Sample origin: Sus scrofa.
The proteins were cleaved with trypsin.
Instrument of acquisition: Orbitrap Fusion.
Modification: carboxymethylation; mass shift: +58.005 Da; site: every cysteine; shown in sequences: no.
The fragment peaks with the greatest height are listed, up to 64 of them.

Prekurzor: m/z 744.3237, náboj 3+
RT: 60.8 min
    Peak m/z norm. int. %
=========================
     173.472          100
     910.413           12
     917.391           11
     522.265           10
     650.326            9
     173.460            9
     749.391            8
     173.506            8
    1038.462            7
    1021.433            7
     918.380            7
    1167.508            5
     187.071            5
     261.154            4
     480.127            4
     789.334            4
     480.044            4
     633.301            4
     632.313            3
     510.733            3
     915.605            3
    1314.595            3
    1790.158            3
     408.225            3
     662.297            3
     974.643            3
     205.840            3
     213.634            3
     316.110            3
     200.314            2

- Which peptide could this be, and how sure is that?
  ADETKDEQFEQCVQNFNK - very strong

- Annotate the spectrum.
  187.07 = b2, 261.15 = y2, 316.11 = b3, 408.23 = y3, 522.27 = y4, 633.30 = y5-NH3, 650.33 = y5, 749.39 = y6, 789.33 = b7, 910.41 = y7, 917.39 = b8, 1021.43 = y8-NH3, 1038.46 = y8, 1167.51 = y9, 1314.60 = y10

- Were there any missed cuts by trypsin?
  The peptide has 1, after K5.